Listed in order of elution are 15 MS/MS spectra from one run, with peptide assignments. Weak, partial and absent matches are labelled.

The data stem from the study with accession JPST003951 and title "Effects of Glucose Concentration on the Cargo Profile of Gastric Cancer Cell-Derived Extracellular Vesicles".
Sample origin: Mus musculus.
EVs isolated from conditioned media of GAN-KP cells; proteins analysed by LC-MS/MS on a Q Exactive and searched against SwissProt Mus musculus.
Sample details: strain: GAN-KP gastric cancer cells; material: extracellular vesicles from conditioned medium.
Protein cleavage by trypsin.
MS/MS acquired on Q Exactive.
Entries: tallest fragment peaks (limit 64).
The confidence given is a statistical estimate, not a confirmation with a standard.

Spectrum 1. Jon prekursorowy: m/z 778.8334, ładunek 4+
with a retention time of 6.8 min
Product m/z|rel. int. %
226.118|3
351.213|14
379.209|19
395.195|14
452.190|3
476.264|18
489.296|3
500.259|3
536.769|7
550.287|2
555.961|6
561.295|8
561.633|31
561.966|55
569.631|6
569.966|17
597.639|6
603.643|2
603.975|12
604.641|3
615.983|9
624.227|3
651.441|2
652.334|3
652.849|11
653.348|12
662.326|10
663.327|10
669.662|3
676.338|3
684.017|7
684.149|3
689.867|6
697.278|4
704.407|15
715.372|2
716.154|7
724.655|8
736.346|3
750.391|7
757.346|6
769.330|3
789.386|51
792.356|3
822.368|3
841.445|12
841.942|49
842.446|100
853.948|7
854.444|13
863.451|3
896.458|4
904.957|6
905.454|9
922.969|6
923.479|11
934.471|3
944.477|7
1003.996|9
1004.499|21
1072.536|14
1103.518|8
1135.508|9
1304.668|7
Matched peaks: none made
Matches: unknown

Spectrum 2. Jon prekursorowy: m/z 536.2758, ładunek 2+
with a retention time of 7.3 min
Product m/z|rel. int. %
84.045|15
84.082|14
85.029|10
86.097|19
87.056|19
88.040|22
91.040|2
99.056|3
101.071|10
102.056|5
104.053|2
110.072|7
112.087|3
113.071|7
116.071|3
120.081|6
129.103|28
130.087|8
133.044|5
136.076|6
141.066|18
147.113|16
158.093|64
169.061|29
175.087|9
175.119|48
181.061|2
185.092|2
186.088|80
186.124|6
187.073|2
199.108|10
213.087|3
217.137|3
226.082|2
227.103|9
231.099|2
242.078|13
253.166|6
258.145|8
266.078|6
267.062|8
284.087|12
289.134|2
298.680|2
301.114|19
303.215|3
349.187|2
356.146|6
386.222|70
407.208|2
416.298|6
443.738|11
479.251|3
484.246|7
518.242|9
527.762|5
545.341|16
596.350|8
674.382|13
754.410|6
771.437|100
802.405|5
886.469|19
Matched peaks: 175.119 y1, 303.215 y2, 416.298 y3, 545.341 y4, 674.382 y5, 771.437 y6, 386.222 y6++, 886.469 y7, 443.738 y7++, 479.251 y8++, 186.088 b2, 301.114 b3, 754.410 y6-NH3, 169.061 b2-NH3, 284.087 b3-NH3, 87.056 a1, 158.093 a2, 527.762 precursor-NH3++, 185.092 int DP-CO, 187.073 int AD, 199.108 int PE-CO, 213.087 int DP, 227.103 int PE, 356.146 int PEE, 84.045 immonium E-H2O, 84.082 immonium K-NH3, 86.097 immonium L/I, 88.040 immonium D, 102.056 immonium E, 112.087 immonium R-NH3
Matches:
1) NADPEELKR: firm, 99%
Theoretical neutral mass: 1070.5356 Da
Explained intensity: 73%
Taxon: Mus musculus

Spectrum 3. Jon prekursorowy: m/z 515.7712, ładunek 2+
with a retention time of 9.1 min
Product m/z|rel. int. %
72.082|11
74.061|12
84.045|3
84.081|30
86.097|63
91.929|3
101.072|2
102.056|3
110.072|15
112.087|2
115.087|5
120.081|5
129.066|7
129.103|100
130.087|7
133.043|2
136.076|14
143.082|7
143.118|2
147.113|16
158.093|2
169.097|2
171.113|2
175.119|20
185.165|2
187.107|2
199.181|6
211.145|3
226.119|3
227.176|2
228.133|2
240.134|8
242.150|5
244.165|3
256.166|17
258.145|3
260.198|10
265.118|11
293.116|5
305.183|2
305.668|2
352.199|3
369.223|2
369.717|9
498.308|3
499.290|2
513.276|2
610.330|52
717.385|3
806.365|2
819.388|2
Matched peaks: 175.119 y1, 369.223 y3, 513.276 y5, 610.330 y6, 305.668 y6++, 369.717 y7++, 293.116 b2, 158.093 y1-NH3, 352.199 y3-NH3, 265.118 a2, 84.045 immonium E-H2O, 84.081 immonium K-NH3, 102.056 immonium E, 112.087 immonium R-NH3, 136.076 immonium Y
Matches:
1) YEKPGSPPR: fair, 75%

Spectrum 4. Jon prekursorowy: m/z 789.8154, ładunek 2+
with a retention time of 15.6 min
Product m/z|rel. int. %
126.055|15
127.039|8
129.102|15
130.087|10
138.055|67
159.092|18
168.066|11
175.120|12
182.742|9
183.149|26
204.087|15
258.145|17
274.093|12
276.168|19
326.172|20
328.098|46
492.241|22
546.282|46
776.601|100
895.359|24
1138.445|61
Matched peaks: none made
Matches: no confident match

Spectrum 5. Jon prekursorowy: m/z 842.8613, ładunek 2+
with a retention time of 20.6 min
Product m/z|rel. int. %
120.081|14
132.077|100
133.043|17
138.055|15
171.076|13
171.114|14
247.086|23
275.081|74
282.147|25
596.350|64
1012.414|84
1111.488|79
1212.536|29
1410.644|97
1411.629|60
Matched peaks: 1012.414 y8, 1111.488 y9, 1212.536 y10, 1410.644 y12, 275.081 b2, 247.086 a2, 120.081 immonium F, 133.043 immonium C(cam)
Matches:
1) NC[+57.0215]PTTVC[+57.0215]DADTQFR: good, 90%
Theoretical neutral mass: 1683.6981 Da
Explained intensity: 59%
Taxon: Mus musculus

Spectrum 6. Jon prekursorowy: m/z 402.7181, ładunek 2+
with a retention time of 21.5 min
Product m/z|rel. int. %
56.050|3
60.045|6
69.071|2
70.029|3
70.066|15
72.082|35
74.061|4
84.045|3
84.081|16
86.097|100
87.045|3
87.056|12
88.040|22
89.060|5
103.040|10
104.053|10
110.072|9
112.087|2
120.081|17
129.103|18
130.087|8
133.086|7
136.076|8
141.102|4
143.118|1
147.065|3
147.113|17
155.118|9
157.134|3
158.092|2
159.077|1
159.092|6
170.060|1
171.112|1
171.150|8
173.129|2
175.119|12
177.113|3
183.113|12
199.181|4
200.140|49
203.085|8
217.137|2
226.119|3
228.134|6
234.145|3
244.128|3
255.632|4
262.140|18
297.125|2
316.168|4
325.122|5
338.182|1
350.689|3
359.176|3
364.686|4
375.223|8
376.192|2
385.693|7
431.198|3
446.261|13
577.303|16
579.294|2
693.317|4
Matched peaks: 147.113 y1, 262.140 y2, 375.223 y3, 446.261 y4, 577.303 y5, 228.134 b2, 359.176 b3, 129.103 y1-H2O, 130.087 y1-NH3, 244.128 y2-H2O, 87.056 a1, 200.140 a2, 203.085 int MA, 316.168 int LMA, 431.198 int MALD, 84.081 immonium K-NH3, 86.097 immonium L/I, 88.040 immonium D, 104.053 immonium M
Matches:
1) NLMALDK: firm, 98%
Theoretical neutral mass: 803.4211 Da
Explained intensity: 58%
Taxon: Mus musculus

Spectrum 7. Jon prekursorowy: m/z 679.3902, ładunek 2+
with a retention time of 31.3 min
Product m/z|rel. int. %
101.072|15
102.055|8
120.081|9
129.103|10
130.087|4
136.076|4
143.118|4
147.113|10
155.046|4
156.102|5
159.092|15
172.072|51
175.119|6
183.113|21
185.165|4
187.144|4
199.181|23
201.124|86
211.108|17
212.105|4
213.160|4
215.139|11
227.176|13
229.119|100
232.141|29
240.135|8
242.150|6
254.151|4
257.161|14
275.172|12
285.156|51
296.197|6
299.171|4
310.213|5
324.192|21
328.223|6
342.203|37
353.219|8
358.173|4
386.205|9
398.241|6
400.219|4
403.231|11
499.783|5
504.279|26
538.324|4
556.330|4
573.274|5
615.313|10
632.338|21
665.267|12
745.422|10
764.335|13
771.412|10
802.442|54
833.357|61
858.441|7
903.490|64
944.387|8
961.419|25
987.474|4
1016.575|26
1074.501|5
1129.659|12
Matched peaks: 175.119 y1, 632.338 y5, 745.422 y6, 802.442 y7, 215.139 b2, 556.330 b5, 358.173 y3-NH3, 615.313 y5-NH3, 296.197 b3-H2O, 538.324 b5-H2O, 187.144 a2, 102.055 immonium E
Matches:
1) TLVLEGLEKAER: good, 90%
Theoretical neutral mass: 1356.7613 Da
Explained intensity: 13%
Taxon: Mus musculus

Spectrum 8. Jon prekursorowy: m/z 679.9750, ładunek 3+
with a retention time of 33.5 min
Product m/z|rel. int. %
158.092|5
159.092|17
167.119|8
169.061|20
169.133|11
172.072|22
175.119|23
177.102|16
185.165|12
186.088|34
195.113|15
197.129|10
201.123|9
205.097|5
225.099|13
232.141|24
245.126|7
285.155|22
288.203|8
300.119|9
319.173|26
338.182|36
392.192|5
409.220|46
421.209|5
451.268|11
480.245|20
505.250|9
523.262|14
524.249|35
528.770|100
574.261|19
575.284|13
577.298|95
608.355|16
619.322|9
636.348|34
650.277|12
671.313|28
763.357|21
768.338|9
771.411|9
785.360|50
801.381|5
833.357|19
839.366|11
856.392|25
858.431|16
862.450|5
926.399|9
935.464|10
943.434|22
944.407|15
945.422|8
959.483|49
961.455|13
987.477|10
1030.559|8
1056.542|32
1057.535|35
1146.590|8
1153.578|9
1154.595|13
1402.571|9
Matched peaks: 175.119 y1, 409.220 y3, 524.249 y4, 671.313 y5, 785.360 y6, 856.392 y7, 943.434 y8, 1402.571 y12, 186.088 b2, 523.262 b5, 636.348 b6, 935.464 b9, 245.126 y2-NH3, 392.192 y3-NH3, 768.338 y6-NH3, 839.366 y7-NH3, 926.399 y8-NH3, 169.061 b2-NH3, 505.250 b5-H2O, 619.322 b6-NH3, 158.092 a2, 608.355 a6, 300.119 int PSD, 338.182 int LSH, 451.268 int LSHI
Matches:
1) GQLSHIPSDC[+57.0215]SANFDFSR: firm, 99%
Theoretical neutral mass: 2036.9010 Da
Explained intensity: 39%
Taxon: Mus musculus

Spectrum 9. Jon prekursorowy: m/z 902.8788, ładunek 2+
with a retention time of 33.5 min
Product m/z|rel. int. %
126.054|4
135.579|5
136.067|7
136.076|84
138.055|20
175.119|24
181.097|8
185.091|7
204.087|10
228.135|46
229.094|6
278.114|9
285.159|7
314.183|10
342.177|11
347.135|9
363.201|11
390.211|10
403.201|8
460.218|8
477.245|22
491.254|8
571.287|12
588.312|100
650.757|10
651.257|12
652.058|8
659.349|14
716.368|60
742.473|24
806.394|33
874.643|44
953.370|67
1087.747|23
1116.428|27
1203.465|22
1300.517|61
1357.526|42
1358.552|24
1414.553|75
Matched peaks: none made
Matches: unassigned

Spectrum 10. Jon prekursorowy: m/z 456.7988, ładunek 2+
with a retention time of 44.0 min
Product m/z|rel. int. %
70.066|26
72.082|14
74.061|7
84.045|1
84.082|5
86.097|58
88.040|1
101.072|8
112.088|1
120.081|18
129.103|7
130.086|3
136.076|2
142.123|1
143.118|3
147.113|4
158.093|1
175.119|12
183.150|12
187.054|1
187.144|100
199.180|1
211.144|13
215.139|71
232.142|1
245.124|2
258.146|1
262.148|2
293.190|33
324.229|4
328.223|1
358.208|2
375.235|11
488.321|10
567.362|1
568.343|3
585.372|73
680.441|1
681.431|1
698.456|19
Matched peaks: 175.119 y1, 262.148 y2, 375.235 y3, 488.321 y4, 585.372 y5, 293.190 y5++, 698.456 y6, 215.139 b2, 328.223 b3, 158.093 y1-NH3, 245.124 y2-NH3, 358.208 y3-NH3, 567.362 y5-H2O, 568.343 y5-NH3, 680.441 y6-H2O, 681.431 y6-NH3, 74.061 a1, 187.144 a2, 183.150 int LP-CO, 211.144 int LP, 324.229 int LLP, 70.066 immonium P, 86.097 immonium L/I, 112.088 immonium R-NH3
Matches:
1) TLLPLISR: firm, 99%
Theoretical neutral mass: 911.5804 Da
Explained intensity: 87%
Taxon: Mus musculus

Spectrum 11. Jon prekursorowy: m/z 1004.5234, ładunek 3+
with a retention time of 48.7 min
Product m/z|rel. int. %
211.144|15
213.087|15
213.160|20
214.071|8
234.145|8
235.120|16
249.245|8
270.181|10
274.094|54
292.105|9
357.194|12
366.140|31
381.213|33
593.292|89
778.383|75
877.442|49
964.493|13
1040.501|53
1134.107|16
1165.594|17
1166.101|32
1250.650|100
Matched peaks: 234.145 y2, 381.213 y3, 593.292 y5, 778.383 y8, 877.442 y9, 1040.501 y10, 1250.650 y12, 1165.594 y21++, 213.160 b2, 270.181 b3, 1166.101 b22-NH3++, 211.144 int PL, 213.087 int PD, 235.120 int PH
Matches:
1) VLGESPVPHTM[+15.9949]LNLKEPLYVGGAPDFSK: good, 90%
Theoretical neutral mass: 3010.5474 Da
Explained intensity: 78%

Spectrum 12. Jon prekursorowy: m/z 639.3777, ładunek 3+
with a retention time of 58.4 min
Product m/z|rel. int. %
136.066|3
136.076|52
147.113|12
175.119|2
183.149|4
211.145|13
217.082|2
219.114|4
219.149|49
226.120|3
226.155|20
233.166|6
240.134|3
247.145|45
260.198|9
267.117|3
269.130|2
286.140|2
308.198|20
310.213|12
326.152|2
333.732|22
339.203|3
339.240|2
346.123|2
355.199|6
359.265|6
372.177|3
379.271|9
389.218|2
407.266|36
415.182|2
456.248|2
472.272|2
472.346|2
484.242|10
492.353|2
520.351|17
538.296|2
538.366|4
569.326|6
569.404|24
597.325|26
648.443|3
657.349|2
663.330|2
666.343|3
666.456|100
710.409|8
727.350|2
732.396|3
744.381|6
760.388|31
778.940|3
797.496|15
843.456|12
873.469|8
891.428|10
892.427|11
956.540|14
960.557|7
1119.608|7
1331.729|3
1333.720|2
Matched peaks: 147.113 y1, 260.198 y2, 359.265 y3, 472.346 y4, 569.404 y5, 666.456 y6, 333.732 y6++, 797.496 y7, 960.557 y8, 1331.729 y11, 778.940 y13++, 247.145 b2, 843.456 b7, 956.540 b8, 1119.608 b9, 472.272 y8-NH3++, 219.149 a2, 183.149 int LP-CO, 211.145 int LP, 226.155 int PK, 308.198 int PPL, 310.213 int PLV, 326.152 int MPP, 339.240 int LPK, 355.199 int PKE, 372.177 int EEL, 407.266 int PPLV, 484.242 int PKEE, 520.351 int PPLVI, 597.325 int PKEEL, 760.388 int PKEELY, 136.076 immonium Y
Matches:
1) VFLPKEELYMPPLVIK: good, 90%
Theoretical neutral mass: 1915.0893 Da
Explained intensity: 82%
Taxon: Mus musculus

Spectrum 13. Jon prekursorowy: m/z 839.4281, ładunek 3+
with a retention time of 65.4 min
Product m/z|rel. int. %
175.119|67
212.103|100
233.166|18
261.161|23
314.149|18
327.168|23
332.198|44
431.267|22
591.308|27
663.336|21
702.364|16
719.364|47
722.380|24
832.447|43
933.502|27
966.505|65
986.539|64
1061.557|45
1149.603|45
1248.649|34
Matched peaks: 175.119 y1, 591.308 y5, 719.364 y6, 832.447 y7, 933.502 y8, 1061.557 y9, 722.380 b7, 966.505 b9, 212.103 int PN, 327.168 int PTQ
Matches:
1) IPTQPNAPFPNFMQTIQTTVDR: good, 90%
Theoretical neutral mass: 2515.2529 Da
Explained intensity: 60%
Taxon: Mus musculus

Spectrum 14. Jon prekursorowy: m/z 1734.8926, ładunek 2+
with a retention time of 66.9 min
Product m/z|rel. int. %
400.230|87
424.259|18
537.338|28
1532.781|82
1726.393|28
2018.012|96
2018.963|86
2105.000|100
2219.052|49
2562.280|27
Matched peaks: 400.230 y4, 1532.781 y15, 2018.012 y19, 2105.000 y20, 1726.393 precursor-NH3++, 537.338 int PIVNL
Matches:
1) GSVPIVNLKDEVLSPSWDSLFSGSQGQLQPGAR: tentative, 60%

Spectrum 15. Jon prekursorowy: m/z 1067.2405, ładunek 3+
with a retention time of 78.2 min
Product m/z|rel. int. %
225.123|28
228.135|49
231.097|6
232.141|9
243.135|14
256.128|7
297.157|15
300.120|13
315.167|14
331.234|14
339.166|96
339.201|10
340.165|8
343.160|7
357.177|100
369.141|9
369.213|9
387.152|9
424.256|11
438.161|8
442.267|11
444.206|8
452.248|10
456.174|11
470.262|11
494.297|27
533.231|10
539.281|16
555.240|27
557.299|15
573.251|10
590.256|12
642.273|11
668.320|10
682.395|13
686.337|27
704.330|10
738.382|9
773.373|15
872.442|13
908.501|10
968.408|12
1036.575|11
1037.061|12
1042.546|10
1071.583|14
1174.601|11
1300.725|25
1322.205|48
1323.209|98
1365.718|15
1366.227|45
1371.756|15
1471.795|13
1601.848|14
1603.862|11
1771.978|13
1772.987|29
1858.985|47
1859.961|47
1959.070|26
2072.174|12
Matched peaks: 331.234 y3, 494.297 y4, 908.501 y8, 1071.583 y9, 1300.725 y11, 1371.756 y12, 1601.848 y14, 1771.978 y16, 1858.985 y17, 1322.205 y25++, 1365.718 y26++, 243.135 b2, 357.177 b3, 470.262 b4, 557.299 b5, 225.123 b2-H2O, 339.166 b3-H2O, 452.248 b4-H2O, 539.281 b5-H2O, 442.267 a4, 228.135 int IN, 297.157 int NLS-H2O, 300.120 int SPD, 315.167 int NLS, 387.152 int SPDS, 573.251 int PDSSSV, 1366.227 y26++ M+1
Matches:
1) EINLSPDSSSVIVSGLMVATKYEVSVYALK: good, 90%
Theoretical neutral mass: 3198.6734 Da
Explained intensity: 56%
Taxon: Mus musculus